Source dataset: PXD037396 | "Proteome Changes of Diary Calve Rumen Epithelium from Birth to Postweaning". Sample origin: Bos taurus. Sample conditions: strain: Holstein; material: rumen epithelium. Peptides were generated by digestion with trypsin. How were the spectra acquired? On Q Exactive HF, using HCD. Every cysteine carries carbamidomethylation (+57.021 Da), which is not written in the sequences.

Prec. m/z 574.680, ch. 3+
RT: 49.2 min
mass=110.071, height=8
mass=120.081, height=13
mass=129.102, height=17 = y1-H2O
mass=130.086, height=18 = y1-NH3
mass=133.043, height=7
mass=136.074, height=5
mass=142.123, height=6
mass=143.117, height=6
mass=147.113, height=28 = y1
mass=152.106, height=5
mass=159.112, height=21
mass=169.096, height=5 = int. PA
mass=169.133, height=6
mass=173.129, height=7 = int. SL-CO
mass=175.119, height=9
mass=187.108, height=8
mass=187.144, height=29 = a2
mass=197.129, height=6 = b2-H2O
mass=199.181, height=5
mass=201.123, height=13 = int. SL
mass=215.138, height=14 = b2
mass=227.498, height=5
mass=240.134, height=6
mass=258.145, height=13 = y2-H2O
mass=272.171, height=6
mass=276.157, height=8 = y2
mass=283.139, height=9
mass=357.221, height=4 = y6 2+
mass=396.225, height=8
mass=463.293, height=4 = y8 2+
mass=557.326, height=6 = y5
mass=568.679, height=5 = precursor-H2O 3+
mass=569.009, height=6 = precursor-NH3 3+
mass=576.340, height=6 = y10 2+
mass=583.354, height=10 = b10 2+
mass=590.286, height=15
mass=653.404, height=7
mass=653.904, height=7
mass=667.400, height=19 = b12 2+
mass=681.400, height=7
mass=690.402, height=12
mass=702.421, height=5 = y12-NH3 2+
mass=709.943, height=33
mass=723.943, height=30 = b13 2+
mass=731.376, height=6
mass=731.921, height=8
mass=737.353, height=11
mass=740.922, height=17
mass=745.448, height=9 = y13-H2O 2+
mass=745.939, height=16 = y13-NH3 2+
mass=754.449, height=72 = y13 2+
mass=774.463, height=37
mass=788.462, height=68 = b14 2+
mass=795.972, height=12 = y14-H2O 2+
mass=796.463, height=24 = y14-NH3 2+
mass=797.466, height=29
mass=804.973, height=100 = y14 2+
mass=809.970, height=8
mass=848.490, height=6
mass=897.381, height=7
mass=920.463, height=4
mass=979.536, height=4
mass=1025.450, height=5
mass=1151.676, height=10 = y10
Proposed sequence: LTSLRPELVRPALEK [confident]
Formula: C77H136N22O22
Theoretical neutral mass: 1721.0200 Da
Share of listed intensity explained: 61%
Cleavages seen: 9 of 14
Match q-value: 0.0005
Precursor neutral mass: 1721.018 Da
Specificity: one end was not made by the enzyme
Order taken from the database: S3-R5, P6-E7, L8-V9, P11-A12